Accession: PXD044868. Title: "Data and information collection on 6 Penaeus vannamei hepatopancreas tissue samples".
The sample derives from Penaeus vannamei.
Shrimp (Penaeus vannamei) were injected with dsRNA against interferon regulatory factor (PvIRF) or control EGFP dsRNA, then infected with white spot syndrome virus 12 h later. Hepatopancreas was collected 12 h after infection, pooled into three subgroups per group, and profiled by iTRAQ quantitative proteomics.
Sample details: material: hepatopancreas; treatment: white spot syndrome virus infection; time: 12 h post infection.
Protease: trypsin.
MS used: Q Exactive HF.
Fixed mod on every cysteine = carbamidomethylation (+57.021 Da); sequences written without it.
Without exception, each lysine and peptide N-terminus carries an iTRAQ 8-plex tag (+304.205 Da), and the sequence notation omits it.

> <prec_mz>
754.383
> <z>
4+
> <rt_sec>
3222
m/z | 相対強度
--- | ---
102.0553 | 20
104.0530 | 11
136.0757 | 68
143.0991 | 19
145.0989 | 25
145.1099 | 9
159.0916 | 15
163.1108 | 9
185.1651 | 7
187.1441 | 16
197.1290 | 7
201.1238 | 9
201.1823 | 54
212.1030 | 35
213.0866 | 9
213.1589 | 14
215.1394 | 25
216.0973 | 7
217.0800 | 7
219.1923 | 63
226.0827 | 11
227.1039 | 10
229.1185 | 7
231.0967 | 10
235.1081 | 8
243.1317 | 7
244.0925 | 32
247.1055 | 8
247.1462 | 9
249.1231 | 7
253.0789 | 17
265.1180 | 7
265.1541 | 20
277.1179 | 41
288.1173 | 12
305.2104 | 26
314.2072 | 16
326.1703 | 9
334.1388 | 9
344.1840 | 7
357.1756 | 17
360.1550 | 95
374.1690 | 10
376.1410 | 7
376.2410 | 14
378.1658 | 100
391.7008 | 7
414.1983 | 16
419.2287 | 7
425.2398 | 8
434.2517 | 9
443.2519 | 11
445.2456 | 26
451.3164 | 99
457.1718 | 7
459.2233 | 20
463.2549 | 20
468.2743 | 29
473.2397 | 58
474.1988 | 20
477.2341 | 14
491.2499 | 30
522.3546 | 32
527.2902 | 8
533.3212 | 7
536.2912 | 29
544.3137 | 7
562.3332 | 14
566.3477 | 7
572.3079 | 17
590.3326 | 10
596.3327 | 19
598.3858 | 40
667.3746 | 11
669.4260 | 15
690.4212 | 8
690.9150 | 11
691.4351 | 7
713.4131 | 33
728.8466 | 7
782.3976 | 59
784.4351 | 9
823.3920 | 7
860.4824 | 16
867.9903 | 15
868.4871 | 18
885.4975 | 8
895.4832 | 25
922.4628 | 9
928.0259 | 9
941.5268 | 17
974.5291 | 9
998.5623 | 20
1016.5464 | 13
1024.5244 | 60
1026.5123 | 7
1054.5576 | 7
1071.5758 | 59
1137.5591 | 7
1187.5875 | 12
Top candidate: YQADLEYTEGINEIPNFDFK, 99%
Mods: only the fixed ones | Theoretical neutral mass: 3013.5170 Da | Cleavages seen: 13 of 19 | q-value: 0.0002 | Protein's organism: Penaeus vannamei | Order not shown by the fragments: T8-I14
Interpreted peaks: 102.0553 imm(E); 136.0757 imm(Y); 288.1173 int TEG; 305.2104 intact tag; 357.1756 int INE; 414.1983 int EGIN; 451.3164 y1; 468.2743 b1; 474.1988 int PNFD; 527.2902 y6-H2O(2+); 536.2912 y6(2+); 596.3327 b2; 598.3858 y2; 667.3746 b3; 713.4131 y3; 782.3976 b4; 860.4824 y4; 895.4832 b5; 974.5291 y5; 1024.5244 b6; 1054.5576 y6-NH3; 1071.5758 y6; 1187.5875 b7